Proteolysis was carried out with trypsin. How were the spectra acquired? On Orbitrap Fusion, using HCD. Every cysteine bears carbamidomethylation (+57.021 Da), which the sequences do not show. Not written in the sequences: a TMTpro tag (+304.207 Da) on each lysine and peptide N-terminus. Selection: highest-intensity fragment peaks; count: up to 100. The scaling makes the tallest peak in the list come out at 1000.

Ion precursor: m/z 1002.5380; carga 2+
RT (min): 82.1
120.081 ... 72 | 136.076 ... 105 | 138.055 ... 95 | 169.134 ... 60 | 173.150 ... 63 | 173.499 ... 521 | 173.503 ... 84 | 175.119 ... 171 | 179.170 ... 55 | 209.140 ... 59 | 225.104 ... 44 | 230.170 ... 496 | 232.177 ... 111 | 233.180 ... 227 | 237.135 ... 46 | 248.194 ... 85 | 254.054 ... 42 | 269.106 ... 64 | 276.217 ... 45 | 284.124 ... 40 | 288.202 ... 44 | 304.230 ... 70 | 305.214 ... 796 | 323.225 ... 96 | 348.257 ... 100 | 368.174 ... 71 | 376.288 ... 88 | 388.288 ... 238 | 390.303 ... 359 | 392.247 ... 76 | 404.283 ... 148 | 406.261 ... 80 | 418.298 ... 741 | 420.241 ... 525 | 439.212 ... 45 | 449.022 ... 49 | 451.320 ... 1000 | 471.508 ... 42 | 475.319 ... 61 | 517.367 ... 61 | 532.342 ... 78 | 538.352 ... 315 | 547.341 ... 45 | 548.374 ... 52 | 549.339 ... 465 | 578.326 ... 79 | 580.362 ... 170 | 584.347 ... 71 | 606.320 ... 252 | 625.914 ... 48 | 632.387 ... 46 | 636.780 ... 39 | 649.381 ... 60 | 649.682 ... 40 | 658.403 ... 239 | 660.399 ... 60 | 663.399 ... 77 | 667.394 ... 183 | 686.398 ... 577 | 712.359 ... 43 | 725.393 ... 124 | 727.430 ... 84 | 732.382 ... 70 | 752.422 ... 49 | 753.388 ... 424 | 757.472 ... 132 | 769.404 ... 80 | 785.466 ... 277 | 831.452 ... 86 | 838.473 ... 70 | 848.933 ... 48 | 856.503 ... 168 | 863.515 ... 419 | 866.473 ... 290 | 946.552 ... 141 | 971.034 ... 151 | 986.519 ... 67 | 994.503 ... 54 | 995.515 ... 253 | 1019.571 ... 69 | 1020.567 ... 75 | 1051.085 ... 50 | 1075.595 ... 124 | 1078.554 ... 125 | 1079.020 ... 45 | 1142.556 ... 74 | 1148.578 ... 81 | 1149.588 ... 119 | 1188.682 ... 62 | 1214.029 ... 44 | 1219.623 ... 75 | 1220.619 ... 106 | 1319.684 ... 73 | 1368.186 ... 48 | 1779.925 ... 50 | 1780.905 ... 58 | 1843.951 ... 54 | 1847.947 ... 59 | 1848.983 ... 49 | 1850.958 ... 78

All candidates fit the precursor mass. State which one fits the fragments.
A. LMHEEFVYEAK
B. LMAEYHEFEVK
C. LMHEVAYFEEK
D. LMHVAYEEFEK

LMHVAYEEFEK (D). Ion types: b and y; matched: 4 for A, 3 for B, 5 for C and 11 for D.

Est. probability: 99%
Peak annotations:
| m/z | ion |
|---|---|
| 451.320 | y1 |
| 580.362 | y2 |
| 727.430 | y3 |
| 1148.578 | y6 |
| 1219.623 | y7 |
| 418.298 | b1 |
| 549.339 | b2 |
| 686.398 | b3 |
| 785.466 | b4 |
| 856.503 | b5 |
| 1019.571 | b6 |
| 390.303 | a1 |
| 658.403 | a3 |
| 757.472 | a4 |
| 368.174 | int(MHV) |
| 439.212 | int(MHVA) |
| 120.081 | Imm-F |
| 136.076 | Imm-Y |
| 305.214 | cleaved tag |
| 1020.567 | b6 13C |
| 1220.619 | y7 13C |